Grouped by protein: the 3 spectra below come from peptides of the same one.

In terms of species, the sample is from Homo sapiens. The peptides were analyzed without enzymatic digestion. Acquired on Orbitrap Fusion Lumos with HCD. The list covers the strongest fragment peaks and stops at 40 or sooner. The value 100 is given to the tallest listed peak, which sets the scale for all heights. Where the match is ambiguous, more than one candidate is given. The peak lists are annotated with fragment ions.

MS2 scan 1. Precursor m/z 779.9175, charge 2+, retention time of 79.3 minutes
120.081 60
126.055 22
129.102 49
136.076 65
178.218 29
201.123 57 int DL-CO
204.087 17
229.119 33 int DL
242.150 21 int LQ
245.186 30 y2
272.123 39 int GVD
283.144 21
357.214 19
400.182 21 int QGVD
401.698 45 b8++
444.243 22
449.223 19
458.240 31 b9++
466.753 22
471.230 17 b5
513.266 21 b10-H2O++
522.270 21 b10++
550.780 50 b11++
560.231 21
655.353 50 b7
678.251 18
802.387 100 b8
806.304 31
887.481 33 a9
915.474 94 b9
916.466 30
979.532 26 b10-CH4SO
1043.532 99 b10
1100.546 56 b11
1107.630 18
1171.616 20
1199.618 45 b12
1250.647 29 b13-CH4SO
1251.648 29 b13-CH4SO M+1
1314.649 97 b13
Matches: {"GADARALM[Oxidation]LQGVDLL": 0.99}

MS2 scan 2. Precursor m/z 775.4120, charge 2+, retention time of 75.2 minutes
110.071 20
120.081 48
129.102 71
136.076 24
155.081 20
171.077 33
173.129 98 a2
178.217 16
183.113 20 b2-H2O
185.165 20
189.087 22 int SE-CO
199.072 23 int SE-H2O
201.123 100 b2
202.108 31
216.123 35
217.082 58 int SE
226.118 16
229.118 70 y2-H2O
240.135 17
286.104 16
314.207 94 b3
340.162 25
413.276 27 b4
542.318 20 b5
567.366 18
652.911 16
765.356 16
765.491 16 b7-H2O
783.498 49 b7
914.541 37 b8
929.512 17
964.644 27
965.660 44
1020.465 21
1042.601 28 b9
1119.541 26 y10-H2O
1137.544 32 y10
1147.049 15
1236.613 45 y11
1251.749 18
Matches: {"SLIVEKIMQSSSEV": 0.99}

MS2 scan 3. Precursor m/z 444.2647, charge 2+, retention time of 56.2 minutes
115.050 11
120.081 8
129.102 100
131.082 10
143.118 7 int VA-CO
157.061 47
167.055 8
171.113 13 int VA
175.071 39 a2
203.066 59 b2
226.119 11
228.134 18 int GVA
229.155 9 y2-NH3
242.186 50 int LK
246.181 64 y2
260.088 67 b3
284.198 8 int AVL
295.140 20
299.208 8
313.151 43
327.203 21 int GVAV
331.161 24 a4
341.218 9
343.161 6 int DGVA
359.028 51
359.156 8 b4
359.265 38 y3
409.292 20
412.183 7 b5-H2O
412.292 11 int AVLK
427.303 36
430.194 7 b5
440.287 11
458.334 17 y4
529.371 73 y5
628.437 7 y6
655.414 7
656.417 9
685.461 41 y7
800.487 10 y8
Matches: {"SDGVAVLKV": 0.99}

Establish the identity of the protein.
60 kDa heat shock protein, mitochondrial (HSPD1, P10809).

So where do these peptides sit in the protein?
GADARALMLQGVDLL (33-47), SDGVAVLKV (398-406), SLIVEKIMQSSSEV (488-501).

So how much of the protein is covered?
In residues: 38 of 573, or 7%.